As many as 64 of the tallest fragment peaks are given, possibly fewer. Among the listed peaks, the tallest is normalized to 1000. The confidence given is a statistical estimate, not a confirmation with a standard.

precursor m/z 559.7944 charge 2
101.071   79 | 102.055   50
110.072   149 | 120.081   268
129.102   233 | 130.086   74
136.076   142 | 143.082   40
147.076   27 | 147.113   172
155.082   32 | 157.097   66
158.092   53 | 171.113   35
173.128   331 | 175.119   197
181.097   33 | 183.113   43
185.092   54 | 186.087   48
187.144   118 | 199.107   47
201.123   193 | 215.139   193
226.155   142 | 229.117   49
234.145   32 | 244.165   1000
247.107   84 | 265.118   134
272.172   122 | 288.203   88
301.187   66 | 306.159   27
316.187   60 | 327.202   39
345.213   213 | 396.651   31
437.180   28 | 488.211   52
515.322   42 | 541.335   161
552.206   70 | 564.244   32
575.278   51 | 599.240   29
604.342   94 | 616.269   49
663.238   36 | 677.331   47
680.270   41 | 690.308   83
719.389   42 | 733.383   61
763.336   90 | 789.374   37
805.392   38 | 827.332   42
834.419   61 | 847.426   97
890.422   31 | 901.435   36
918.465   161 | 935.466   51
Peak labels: 175.119 y1 | 288.203 y2 | 604.342 y5 | 733.383 y6 | 847.426 y7 | 918.465 y8 | 201.123 b2 | 158.092 y1-17 | 901.435 y8-17 | 183.113 b2-18 | 173.128 a2 | 244.165 a3 | 101.071 Imm-Q | 102.055 Imm-E
Potential peptides:
- SLANESTQLR: very high, 99%
Elemental formula: C45H79N15O18 | Theoretical neutral mass: 1117.5728 Da | Backbone bonds with an ion: 6 of 9 | From protein: Uncharacterized protein DmX (Rbcn-3A, Q24593) | Position in protein: 1556-1565 | Organism: Drosophila melanogaster | Order not shown by the fragments: S1-L2, S6-Q8

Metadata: The sample comes from Drosophila melanogaster. enzyme=trypsin. Mass spectrometer: Q Exactive. Fragmentation method: HCD.